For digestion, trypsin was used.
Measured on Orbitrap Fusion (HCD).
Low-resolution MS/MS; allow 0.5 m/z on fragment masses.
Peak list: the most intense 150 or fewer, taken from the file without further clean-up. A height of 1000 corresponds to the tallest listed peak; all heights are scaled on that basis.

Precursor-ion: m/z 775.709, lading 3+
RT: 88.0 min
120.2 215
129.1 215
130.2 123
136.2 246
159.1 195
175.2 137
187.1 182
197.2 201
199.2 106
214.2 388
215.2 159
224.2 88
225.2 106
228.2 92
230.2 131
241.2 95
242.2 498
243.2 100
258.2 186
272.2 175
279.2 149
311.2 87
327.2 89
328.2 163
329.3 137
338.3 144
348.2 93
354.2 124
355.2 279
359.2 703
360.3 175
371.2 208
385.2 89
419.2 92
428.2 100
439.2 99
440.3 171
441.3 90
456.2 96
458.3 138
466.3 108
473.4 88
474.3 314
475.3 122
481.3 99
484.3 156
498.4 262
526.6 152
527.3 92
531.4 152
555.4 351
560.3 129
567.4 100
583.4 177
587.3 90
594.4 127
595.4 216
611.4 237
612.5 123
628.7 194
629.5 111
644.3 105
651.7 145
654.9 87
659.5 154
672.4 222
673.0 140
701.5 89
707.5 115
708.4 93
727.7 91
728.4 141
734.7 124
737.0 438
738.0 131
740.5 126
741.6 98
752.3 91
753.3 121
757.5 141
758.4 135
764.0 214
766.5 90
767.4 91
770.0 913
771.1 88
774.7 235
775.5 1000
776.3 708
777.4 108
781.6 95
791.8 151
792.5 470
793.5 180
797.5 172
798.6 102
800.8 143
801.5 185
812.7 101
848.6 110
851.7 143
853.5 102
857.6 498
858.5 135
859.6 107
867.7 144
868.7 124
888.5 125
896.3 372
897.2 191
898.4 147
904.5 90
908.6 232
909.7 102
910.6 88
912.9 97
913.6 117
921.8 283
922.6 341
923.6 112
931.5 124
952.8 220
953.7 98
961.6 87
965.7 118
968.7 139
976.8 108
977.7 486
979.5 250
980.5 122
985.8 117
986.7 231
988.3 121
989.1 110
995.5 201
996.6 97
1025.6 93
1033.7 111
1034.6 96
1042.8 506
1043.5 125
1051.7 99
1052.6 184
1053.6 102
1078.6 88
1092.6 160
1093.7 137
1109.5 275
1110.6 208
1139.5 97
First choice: QLLQELQESFGGPTGEHN(+0.98)SPR
P(correct): 98%
Modifications: deamidation on N18 | Monoisotopic mass: 2324.1033 Da | Explained intensity: 31% | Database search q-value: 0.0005 | Order not shown by the fragments: Q1-L2, L6-Q7, S9-F10, P13-E16
Fragment assignments: precursor-H2O^3 770.0 | y3 359.2 | y19^2 1042.8 | b2 242.2 | y16^2 857.6 | y14^2 737.0 | a2 214.2 | y11^2 555.4 | y4 474.3 | y17^2 921.8 | b3 355.2 | y11 1109.5 | y5 611.4 | y13^2 672.4 | immonium F 120.2 | y11+i 1110.6 | y9 995.5 | y10 or b9-NH3 1052.6 | y2 272.2 | y3+i 360.3 | b3-NH3 338.3 | y1 175.2 | b5-H2O or y5-NH3 594.4 | y4+i 475.3 | b6-H2O 707.5 | b4-NH3 466.3 | b2-NH3 225.2 | b7 853.5 | y9+i 996.6 | y4-H2O 456.2 | b2-H2O 224.2